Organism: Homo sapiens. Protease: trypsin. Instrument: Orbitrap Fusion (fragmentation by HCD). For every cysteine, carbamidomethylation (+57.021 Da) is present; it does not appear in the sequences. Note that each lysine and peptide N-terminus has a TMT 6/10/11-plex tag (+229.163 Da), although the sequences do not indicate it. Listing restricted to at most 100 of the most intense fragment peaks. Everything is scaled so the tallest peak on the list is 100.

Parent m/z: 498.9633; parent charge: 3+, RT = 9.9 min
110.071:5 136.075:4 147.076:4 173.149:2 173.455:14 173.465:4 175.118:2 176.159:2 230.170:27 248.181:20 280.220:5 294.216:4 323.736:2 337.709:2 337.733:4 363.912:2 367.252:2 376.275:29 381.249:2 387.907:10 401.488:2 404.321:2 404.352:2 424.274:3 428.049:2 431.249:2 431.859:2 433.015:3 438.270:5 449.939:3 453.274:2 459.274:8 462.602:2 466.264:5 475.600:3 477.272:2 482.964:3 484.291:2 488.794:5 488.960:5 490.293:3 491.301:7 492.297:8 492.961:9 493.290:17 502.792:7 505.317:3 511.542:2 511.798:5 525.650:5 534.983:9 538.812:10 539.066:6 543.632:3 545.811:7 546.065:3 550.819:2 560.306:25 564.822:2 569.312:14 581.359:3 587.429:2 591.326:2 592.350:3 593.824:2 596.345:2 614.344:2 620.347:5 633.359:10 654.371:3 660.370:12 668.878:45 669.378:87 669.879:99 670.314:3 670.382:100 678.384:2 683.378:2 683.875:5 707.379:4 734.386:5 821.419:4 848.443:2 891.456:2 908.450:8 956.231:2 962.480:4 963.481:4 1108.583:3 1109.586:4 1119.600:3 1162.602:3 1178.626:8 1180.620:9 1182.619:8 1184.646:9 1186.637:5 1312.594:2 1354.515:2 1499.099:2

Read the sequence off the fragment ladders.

A precursor at m/z 498.9633 with charge 3+ means a neutral mass of 1493.868 Da.

Starting from water plus a proton (19.018), the y series reads from the C-terminus:
y1 376.275: +357.257 = K(+229.16)
y2 491.301: +115.026 = D
y3 620.347: +129.046 = E
y4 734.386: +114.039 = N
y5 821.419: +87.033 = S
y6 908.450: +87.031 = S
Step from the final y ion to the whole peptide (MH+): 586.43 = K(+229.16) with the terminal +229.16

Start at 1.007 (a proton) and follow the b series from the N-terminus:
b1 587.429: +586.422 = K(+229.16) with the terminal +229.16
b? 1119.600: +532.171 = a gap that this step does not resolve
(MH+ - H2O) less the final b ion: 357.26 = K(+229.16)

With a calculated mass of 1493.866 Da, KSSNEDK is the matched peptide.

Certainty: very strong
Fragment annotation: y1 +K at 376.275; y2 +D at 491.301; y3 +E at 620.347; y4 +N at 734.386; y5 +S at 821.419; y6 +S at 908.450; b1 +K at 587.429; b1(2+) at 294.216; b2(2+) +S at 337.733; b3(2+) +S at 381.249; b4(2+) +N at 438.270; b5(2+) +E at 502.792; b6 +D at 1119.600; b6(2+) at 560.306; parent-H2O(3+) at 492.961; parent-NH3(3+) at 493.290; intact tag at 230.170